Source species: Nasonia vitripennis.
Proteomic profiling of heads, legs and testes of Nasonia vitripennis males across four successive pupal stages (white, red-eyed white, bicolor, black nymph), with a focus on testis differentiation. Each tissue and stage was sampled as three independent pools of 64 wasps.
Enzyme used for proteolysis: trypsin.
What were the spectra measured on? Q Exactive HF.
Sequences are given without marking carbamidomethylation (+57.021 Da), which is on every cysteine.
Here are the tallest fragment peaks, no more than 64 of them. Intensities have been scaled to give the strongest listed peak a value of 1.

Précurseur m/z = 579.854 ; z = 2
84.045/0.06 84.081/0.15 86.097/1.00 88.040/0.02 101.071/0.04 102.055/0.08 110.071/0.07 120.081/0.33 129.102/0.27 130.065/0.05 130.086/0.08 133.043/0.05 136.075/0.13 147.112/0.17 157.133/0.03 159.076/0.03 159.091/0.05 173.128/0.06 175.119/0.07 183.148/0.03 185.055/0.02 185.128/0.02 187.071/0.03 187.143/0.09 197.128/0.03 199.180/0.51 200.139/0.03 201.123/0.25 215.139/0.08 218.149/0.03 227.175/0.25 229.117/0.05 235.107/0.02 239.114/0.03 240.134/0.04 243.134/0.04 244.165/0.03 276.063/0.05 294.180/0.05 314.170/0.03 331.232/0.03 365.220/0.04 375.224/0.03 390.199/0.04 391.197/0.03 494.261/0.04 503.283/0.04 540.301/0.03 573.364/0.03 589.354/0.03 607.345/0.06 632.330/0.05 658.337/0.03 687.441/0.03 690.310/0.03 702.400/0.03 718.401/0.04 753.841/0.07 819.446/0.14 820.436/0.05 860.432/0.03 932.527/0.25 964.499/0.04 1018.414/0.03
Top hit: LILTETLLDK (0.99)
PTMs: none; Molecular formula: C53H95N11O17; Theoretical neutral mass: 1157.6907 Da; Organism: Nasonia vitripennis; Measured neutral mass: 1157.693 Da
Identified fragments:
84.045: immonium E-H2O
84.081: immonium K-NH3
86.097: immonium L/I
88.040: immonium D
102.055: immonium E
129.102: y1-H2O
130.086: y1-NH3
147.112: y1
187.143: int LT-CO
197.128: int LT-H2O
199.180: a2
201.123: int LD-CO
215.139: int LT
227.175: b2
229.117: int LD
375.224: y3
589.354: y5
718.401: y6
819.446: y7
932.527: y8